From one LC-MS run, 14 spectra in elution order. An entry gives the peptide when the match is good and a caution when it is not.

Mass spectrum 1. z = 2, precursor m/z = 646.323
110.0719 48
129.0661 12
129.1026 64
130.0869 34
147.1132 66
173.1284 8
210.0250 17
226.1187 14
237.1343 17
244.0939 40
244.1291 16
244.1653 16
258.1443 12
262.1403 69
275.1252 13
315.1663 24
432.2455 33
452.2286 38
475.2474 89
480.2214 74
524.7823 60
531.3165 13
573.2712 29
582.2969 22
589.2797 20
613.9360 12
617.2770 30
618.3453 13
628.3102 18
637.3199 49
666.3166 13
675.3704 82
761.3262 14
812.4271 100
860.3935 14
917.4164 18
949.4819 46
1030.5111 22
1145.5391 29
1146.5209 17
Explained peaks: {"147.1132": "y1 +K", "262.1403": "y2 +D", "432.2455": "y4 +GL", "531.3165": "y5 +V", "618.3453": "y6 +S", "675.3704": "y7 +G", "812.4271": "y8 +H", "949.4819": "y9 +H", "475.2474": "y9++", "524.7823": "y10++ +V", "582.2969": "y11++ +D", "129.0661": "b2 +GA", "244.0939": "b3 +D", "480.2214": "b5 +VH", "617.2770": "b6 +H", "761.3262": "b8 +GS", "860.3935": "b9 +V", "917.4164": "b10 +G", "1030.5111": "b11 +L", "1145.5391": "b12 +D", "573.2712": "b12++", "129.1026": "y1-H2O", "130.0869": "y1-NH3", "244.1291": "y2-H2O", "452.2286": "a5", "637.3199": "precursor-H2O++", "237.1343": "internal VH", "275.1252": "internal HH", "110.0719": "imm. H"}
Matches:
- GADVHHGSVGLDK (confidence 99%)
Matched intensity: 87%
Backbone bonds with an ion: 11 of 12
Observed mass: 1290.631 Da

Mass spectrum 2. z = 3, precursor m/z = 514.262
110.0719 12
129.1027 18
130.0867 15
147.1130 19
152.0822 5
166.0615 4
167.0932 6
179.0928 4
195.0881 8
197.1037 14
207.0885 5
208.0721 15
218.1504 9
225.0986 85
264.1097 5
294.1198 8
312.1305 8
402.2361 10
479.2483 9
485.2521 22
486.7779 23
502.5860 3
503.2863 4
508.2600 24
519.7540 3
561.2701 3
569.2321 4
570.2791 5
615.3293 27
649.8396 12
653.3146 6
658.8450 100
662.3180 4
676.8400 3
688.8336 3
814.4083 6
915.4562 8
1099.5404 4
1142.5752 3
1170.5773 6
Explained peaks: {"147.1130": "y1 +K", "218.1504": "y2 +A", "402.2361": "y4 +PS", "503.2863": "y5 +T", "486.7779": "y9++", "615.3293": "y12++ +GAE", "658.8450": "y13++ +S", "485.2521": "y14+++ +H", "225.0986": "b2 +SH", "312.1305": "b3 +S", "569.2321": "b6 +GAE", "519.7540": "b10++", "570.2791": "b11++ +T", "662.3180": "b13++ +PS", "129.1027": "y1-H2O", "130.0867": "y1-NH3", "649.8396": "y13-H2O++", "207.0885": "b2-H2O", "294.1198": "b3-H2O", "561.2701": "b11-H2O++", "653.3146": "b13-H2O++", "688.8336": "b14-H2O++", "197.1037": "a2", "508.2600": "precursor-H2O+++", "110.0719": "imm. H"}
Matches:
- SHSGAEARLETPSAK (confidence 99%)
Matched intensity: 83%
Backbone bonds with an ion: 8 of 14
Observed mass: 1539.764 Da

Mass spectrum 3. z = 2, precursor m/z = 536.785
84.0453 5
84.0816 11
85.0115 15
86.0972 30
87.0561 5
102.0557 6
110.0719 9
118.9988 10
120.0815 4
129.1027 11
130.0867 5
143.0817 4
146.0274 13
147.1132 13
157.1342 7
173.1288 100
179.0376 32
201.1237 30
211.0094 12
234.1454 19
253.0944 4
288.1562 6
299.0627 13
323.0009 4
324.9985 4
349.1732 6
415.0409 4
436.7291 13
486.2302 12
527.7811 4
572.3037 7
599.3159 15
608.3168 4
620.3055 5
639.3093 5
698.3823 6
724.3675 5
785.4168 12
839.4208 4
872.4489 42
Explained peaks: {"147.1132": "y1 +K", "234.1454": "y2 +S", "349.1732": "y3 +D", "486.2302": "y4 +H", "599.3159": "y5 +L", "698.3823": "y6 +V", "785.4168": "y7 +S", "872.4489": "y8 +S", "436.7291": "y8++", "201.1237": "b2 +SL", "288.1562": "b3 +S", "839.4208": "b8", "129.1027": "y1-H2O", "130.0867": "y1-NH3", "173.1288": "a2", "527.7811": "precursor-H2O++", "253.0944": "internal HD", "84.0816": "imm. K-NH3", "86.0972": "imm. L/I", "110.0719": "imm. H"}
Matches:
- SLSSVLHDSK (confidence 99%)
Matched intensity: 68%
Backbone bonds with an ion: 8 of 9
Observed mass: 1071.555 Da

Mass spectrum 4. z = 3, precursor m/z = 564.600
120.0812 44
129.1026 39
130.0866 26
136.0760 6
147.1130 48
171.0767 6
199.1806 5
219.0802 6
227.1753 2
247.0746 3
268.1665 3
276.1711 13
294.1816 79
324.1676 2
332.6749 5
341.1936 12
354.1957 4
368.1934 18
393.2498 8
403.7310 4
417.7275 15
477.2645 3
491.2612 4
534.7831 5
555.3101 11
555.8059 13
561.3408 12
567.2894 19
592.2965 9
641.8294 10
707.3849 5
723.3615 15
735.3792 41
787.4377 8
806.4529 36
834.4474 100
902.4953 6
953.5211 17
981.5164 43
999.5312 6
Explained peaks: {"534.7831": "y9++", "592.2965": "y10++ +N(+0.98)", "641.8294": "y11++ +V", "723.3615": "y12++ +Y", "247.0746": "b2 +DM", "219.0802": "a2", "136.0760": "imm. Y"}
Matches:
- DMYVN(+0.98)TIGHREAER (confidence 70%)
Observed mass: 1690.778 Da

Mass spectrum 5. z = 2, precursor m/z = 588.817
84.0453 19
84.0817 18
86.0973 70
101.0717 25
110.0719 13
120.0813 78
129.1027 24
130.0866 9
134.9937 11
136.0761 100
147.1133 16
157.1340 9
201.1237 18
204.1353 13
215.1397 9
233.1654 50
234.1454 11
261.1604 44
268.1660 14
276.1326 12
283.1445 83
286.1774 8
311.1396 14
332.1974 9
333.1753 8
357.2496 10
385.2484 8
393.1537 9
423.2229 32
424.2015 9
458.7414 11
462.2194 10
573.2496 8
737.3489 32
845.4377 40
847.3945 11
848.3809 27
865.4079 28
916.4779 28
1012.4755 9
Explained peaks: {"147.1133": "y1 +K", "845.4377": "y8", "423.2229": "y8++", "916.4779": "y9 +A", "458.7414": "y9++", "261.1604": "b2 +IF", "332.1974": "b3 +A", "129.1027": "y1-H2O", "130.0866": "y1-NH3", "233.1654": "a2", "201.1237": "internal VT", "84.0453": "imm. E-H2O", "84.0817": "imm. K-NH3", "86.0973": "imm. L/I", "120.0813": "imm. F"}
Matches:
- IFAPANVTSEK (confidence 60%)
Observed mass: 1175.619 Da

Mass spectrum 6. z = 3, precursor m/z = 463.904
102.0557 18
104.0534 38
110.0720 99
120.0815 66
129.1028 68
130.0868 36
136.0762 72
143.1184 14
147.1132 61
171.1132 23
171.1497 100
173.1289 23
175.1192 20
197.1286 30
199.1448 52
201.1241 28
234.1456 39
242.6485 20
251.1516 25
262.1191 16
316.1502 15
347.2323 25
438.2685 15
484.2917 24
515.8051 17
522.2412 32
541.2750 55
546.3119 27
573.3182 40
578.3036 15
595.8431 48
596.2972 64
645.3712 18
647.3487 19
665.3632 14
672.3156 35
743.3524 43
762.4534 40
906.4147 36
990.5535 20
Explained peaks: {"147.1132": "y1 +K", "234.1456": "y2 +S", "347.2323": "y3 +L", "484.2917": "y4 +H", "242.6485": "y4++", "647.3487": "y5 +Y", "596.2972": "y10++", "541.2750": "b5", "672.3156": "b6 +M", "743.3524": "b7 +A", "906.4147": "b8 +Y", "522.2412": "b9++ +H", "129.1028": "y1-H2O", "130.0868": "y1-NH3", "171.1132": "a2", "173.1289": "internal LS-CO", "201.1241": "internal LS", "251.1516": "internal HL", "102.0557": "imm. E", "104.0534": "imm. M", "110.0720": "imm. H", "136.0762": "imm. Y"}
Matches:
- (+27.99)-GIGREMAYHLSK (confidence 75%)
Observed mass: 1388.690 Da

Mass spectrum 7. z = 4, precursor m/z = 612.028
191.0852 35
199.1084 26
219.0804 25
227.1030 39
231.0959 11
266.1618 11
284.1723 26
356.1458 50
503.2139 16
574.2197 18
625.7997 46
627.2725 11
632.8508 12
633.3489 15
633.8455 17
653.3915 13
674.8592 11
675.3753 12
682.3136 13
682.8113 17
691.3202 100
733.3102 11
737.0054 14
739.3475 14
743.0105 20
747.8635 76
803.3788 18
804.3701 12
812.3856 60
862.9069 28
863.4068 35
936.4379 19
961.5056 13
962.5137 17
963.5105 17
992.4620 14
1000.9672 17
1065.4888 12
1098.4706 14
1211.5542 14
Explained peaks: {"284.1723": "y2 +HK", "625.7997": "y9++", "691.3202": "y10++ +M", "747.8635": "y11++ +I", "812.3856": "y12++ +E", "862.9069": "y13++ +T", "936.4379": "y14++ +F", "1000.9672": "y15++ +E", "1065.4888": "y16++ +E", "743.0105": "y17+++ +P", "219.0804": "b2 +MS", "574.2197": "b5 +PEE", "266.1618": "y2-H2O", "682.3136": "y10-H2O++", "682.8113": "y10-NH3++", "739.3475": "y11-NH3++", "803.3788": "y12-H2O++", "191.0852": "a2", "199.1084": "internal PE-CO", "227.1030": "internal PE", "231.0959": "internal TE", "356.1458": "internal PEE", "503.2139": "internal PEEF", "733.3102": "internal PEEFTE", "863.4068": "y13++ iso1"}
Matches:
- MSPEEFTEIMNQREQ(+0.98)FYHK (confidence 35%)
- MSPEEFTEIMNQ(+0.98)REQFYHK (confidence 35%)
- MSPEEFTEIMN(+0.98)QREQFYHK (confidence 20%)
Observed mass: 2444.083 Da

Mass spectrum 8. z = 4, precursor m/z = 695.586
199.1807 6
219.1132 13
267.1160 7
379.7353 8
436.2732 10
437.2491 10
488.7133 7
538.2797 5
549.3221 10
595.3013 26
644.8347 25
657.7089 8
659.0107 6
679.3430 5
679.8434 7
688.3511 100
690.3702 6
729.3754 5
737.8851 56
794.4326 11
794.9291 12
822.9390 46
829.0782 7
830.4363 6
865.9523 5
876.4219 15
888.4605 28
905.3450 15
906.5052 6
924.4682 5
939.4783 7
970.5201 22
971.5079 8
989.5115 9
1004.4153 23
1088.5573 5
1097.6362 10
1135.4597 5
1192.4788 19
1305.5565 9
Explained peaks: {"379.7353": "y6++", "437.2491": "y7++ +D", "538.2797": "y9++ +SD", "595.3013": "y10++ +N", "644.8347": "y11++ +V", "688.3511": "y12++ +S", "737.8851": "y13++ +V", "794.4326": "y14++ +L", "822.9390": "y15++ +G", "888.4605": "y16++ +M", "1088.5573": "y20++", "829.0782": "y23+++ +N(+0.98)GH", "905.3450": "b8", "1004.4153": "b9 +V", "1135.4597": "b10 +M", "1192.4788": "b11 +G", "1305.5565": "b12 +L", "679.3430": "y12-H2O++", "679.8434": "y12-NH3++", "729.3754": "y13-NH3++", "267.1160": "a2", "794.9291": "y14++ iso1"}
Matches:
- YMN(+0.98)GHSDVVMGLVSVNSDDLNSRLR (confidence 90%)
Matched intensity: 73%
Backbone bonds with an ion: 13 of 24
Observed mass: 2778.315 Da

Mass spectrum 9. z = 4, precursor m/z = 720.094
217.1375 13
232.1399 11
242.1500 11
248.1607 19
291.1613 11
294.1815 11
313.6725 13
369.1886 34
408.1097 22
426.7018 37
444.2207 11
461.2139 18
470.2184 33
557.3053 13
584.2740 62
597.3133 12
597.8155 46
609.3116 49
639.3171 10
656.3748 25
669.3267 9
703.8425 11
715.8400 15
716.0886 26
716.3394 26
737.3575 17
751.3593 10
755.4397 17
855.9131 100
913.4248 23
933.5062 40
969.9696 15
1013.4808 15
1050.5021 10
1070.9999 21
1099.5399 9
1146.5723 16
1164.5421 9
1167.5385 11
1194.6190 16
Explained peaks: {"248.1607": "y2 +TK", "855.9131": "y14++", "913.4248": "y15++ +D", "969.9696": "y16++ +L", "1013.4808": "y17++ +S", "1070.9999": "y18++ +D", "609.3116": "b5", "369.1886": "b6++ +Q", "426.7018": "b7++ +D", "470.2184": "b8++ +S", "1167.5385": "b10 +LD", "584.2740": "b10++", "461.2139": "b8-H2O++", "715.8400": "precursor-NH3++++", "716.0886": "precursor-NH3++++ iso1", "716.3394": "precursor-NH3++++ iso2"}
Matches:
- SVREHQDSLDPN(+0.98)SPRDFIDC(+57.02)FLTK (confidence 35%)
Observed mass: 2876.347 Da

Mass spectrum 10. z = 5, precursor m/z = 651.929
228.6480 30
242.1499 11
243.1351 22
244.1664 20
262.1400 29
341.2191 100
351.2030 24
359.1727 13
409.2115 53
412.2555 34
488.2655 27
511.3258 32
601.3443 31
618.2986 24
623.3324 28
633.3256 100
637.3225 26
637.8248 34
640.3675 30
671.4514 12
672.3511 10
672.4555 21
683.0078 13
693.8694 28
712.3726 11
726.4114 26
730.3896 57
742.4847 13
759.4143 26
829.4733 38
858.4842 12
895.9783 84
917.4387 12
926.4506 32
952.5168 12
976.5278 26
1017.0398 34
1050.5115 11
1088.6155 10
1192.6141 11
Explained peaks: {"351.2030": "y3 +FGK", "488.2655": "y4 +H", "601.3443": "y5 +L", "730.3896": "y6 +Q(+0.98)", "976.5278": "y8 +FV", "1192.6141": "y10 +SE", "926.4506": "y15++", "242.1499": "b2 +QI", "917.4387": "y15-H2O++", "637.3225": "b11-H2O++", "637.8248": "b11-NH3++", "693.8694": "b12-H2O++", "359.1727": "internal PFN"}
Matches:
- QIFGQTTIHQHIPFNWDSEFVQ(+0.98)LHFGK (confidence 90%)
Matched intensity: 28%
Backbone bonds with an ion: 8 of 26
Observed mass: 3254.609 Da

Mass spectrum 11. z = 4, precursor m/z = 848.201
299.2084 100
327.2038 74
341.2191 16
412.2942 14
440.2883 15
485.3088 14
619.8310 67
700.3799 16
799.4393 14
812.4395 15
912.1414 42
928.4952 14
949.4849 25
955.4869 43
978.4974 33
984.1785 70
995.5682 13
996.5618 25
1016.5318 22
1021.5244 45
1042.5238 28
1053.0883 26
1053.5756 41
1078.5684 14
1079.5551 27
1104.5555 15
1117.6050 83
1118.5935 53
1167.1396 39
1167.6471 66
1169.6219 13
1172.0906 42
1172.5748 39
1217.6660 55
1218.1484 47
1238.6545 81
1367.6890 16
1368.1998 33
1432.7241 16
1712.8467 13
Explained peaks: {"700.3799": "y6", "799.4393": "y7 +V", "928.4952": "y8 +Q(+0.98)", "1042.5238": "y9 +N", "1238.6545": "y11 +PV", "619.8310": "y11++", "995.5682": "y18++", "1053.0883": "y19++ +D", "1117.6050": "y20++ +E", "1167.1396": "y21++ +V", "1217.6660": "y22++ +T", "1367.6890": "y25++ +GNE", "912.1414": "y25+++", "984.1785": "y27+++ +SE", "1078.5684": "y30+++ +GII", "327.2038": "b4", "440.2883": "b5 +I", "299.2084": "a4", "412.2942": "a5", "341.2191": "internal LNI", "1167.6471": "y21++ iso1", "1368.1998": "y25++ iso1"}
Matches:
- GVGIISEGNETVEDIAARLNIPVNQ(+0.98)VNPRDAK (confidence 75%)
- GVGIISEGNETVEDIAARLNIPVN(+0.98)QVNPRDAK (confidence 10%)
Observed mass: 3388.775 Da

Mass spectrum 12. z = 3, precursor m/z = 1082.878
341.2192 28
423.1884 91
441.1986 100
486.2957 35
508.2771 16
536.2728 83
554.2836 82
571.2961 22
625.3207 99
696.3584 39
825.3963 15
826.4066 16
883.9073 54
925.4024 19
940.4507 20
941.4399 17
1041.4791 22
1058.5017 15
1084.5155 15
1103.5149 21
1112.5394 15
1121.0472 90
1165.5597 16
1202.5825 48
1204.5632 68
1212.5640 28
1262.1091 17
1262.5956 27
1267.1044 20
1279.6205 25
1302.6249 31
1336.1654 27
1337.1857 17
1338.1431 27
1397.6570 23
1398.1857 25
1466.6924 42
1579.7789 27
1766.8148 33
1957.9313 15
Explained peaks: {"486.2957": "y4", "1058.5017": "y19++", "1165.5597": "y21++ +VD", "1279.6205": "y23++ +DI", "1336.1654": "y24++ +L"}
Matches:
- VAFSGILDIVDIRNDAVGGC(+57.02)ENPSM(+15.99)IPIEK isolated at M+1 (confidence 55%)
Observed mass: 3245.612 Da (M+1 peak)

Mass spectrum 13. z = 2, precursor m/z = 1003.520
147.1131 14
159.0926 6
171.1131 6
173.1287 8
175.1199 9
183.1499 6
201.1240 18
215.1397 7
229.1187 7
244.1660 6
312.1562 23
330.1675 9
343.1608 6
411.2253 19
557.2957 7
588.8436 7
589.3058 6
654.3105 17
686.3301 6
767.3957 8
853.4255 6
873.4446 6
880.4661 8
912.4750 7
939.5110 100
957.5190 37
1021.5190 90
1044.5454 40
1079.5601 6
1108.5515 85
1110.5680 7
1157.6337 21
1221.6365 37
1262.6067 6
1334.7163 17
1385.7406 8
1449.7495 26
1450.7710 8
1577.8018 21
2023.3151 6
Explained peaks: {"175.1199": "y1 +R", "853.4255": "y6", "1021.5190": "y8 +PA", "1108.5515": "y9 +S", "1221.6365": "y10 +L", "1334.7163": "y11 +L", "1449.7495": "y12 +D", "1577.8018": "y13 +Q", "229.1187": "b2 +EV", "330.1675": "b3 +T", "557.2957": "b5 +VQ", "957.5190": "y8-CH4SO", "1044.5454": "y9-CH4SO", "1157.6337": "y10-CH4SO", "1385.7406": "y12-CH4SO", "312.1562": "b3-H2O", "411.2253": "b4-H2O", "654.3105": "b6-H2O", "767.3957": "b7-H2O", "201.1240": "a2", "343.1608": "internal VQD", "159.0926": "imm. W"}
Matches:
- EVTVQDLLSPASIW(+31.99)LM(+15.99)R (confidence 85%)
Matched intensity: 70%
Backbone bonds with an ion: 10 of 16
Observed mass: 2005.025 Da

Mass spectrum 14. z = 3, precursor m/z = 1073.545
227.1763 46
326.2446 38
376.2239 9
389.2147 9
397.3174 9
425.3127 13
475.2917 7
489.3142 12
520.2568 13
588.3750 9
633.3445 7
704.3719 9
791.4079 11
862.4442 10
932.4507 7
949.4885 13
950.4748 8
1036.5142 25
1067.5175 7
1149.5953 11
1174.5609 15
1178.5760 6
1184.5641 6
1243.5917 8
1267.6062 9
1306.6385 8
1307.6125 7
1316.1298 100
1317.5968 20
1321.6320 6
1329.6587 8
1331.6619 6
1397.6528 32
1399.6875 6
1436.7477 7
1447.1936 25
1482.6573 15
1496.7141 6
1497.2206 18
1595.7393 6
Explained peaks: {"389.2147": "y4", "520.2568": "y5 +M", "633.3445": "y6 +I", "704.3719": "y7 +A", "791.4079": "y8 +S", "862.4442": "y9 +A", "949.4885": "y10 +S", "1036.5142": "y11 +S", "1149.5953": "y12 +L", "1321.6320": "y14 +GD", "1174.5609": "y22++", "1267.6062": "y23++ +W", "1316.1298": "y24++ +P", "1397.6528": "y25++ +Y", "1447.1936": "y26++ +V", "1496.7141": "y27++ +V", "227.1763": "b2 +LL", "326.2446": "b3 +V", "425.3127": "b4 +V", "588.3750": "b5 +Y", "932.4507": "y10-NH3", "1307.6125": "y24-NH3++", "397.3174": "a4", "1067.5175": "precursor-H2O+++", "475.2917": "internal LVVY", "1497.2206": "y27++ iso1"}
Matches:
- LLVVYPWTQRYFD(-18.01)SFGDLSSASAIMGNAK (confidence 45%)
- LLVVYPWTQRYFDS(-18.01)FGDLSSASAIMGNAK (confidence 15%)
- LLVVYPWT(-18.01)QRYFDSFGDLSSASAIMGNAK (confidence 15%)
- LLVVYPWTQRYFDSFGD(-18.01)LSSASAIMGNAK (confidence 5%)
Observed mass: 3217.613 Da

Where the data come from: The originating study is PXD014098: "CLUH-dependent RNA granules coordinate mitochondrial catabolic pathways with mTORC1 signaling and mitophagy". The sample was prepared from Mus musculus. Proteins extracted in 4% SDS, acetone precipitated, reduced/alkylated, LysC/trypsin digested, SDB-RPS StageTip desalted; Easy nLC 1000 with 50 cm C18 column, 240 min gradient, Q Exactive Plus DDA top10 HCD; MaxQuant LFQ. Sample conditions: material: primary hepatocytes; genotype: liver-specific Cluh knockout. The proteins underwent trypsin digestion. Fragmentation method: HCD.